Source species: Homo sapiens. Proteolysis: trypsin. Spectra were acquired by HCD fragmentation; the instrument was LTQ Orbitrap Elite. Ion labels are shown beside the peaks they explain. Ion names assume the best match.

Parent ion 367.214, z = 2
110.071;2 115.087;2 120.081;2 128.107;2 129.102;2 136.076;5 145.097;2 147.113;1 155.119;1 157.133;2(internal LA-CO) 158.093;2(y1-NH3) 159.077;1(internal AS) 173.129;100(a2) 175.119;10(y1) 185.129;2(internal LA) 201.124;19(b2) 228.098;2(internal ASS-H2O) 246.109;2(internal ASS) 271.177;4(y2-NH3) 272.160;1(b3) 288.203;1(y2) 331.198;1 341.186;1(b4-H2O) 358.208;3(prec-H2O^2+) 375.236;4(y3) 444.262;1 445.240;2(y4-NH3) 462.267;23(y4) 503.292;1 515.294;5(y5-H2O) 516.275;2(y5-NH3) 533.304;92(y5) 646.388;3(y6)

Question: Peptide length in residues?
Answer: The peptide has 7 residues.

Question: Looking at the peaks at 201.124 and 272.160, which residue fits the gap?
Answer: The gap amounts to 71.036; the matching residue is alanine (A) at residue mass 71.037.

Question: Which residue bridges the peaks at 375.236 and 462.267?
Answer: The gap comes to 87.031. The residue that fits is serine (S), residue mass 87.032.

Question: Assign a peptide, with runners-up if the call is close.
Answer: SLASSLR [99%]

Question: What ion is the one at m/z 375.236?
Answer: m/z: 375.236 | Ion: y3 | Description: the last 3 residues (SLR), charge 1+

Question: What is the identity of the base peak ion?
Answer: The annotation at m/z 173.129 is a2, which stands for the first 2 residues (SL), charge 1+, minus CO.